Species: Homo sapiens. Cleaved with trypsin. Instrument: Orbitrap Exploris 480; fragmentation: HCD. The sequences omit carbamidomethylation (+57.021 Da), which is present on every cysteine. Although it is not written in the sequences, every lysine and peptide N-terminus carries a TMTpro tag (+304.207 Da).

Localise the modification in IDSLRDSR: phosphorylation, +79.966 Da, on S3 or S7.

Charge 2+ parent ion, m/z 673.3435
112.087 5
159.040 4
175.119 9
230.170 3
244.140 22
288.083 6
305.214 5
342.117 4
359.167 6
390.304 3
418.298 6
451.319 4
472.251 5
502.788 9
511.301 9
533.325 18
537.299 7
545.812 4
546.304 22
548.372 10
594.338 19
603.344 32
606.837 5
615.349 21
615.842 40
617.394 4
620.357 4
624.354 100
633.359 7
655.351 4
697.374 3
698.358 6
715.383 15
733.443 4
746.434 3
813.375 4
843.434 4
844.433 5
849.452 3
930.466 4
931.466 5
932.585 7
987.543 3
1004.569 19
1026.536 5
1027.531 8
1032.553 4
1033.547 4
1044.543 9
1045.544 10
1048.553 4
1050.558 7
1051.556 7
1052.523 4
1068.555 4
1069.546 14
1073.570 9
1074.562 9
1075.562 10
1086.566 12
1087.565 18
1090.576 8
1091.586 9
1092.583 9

site: S7 | peptide: IDSLRDS[Phospho]R. With the modification on S7 there is a fit to y2 at 342.117, b6 2+ at 502.788 and b6 at 1004.569; with it on S3 there is not.

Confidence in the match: 99%
Ion assignments: parent-H3PO4 2+ (624.354), y2-H3PO4 (244.140), b6 (1004.569), b2 (533.325), y6-H3PO4 (715.383), b6 2+ (502.788), y1 (175.119), b7-H3PO4 2+ (537.299), y3-H3PO4 (359.167), b1 (418.298), DSLR internal (472.251), tag ion (305.214), imm. R-NH3 (112.087), y2 (342.117), b3 (620.357), b4 (733.443), a1 (390.304), b6-NH3 (987.543)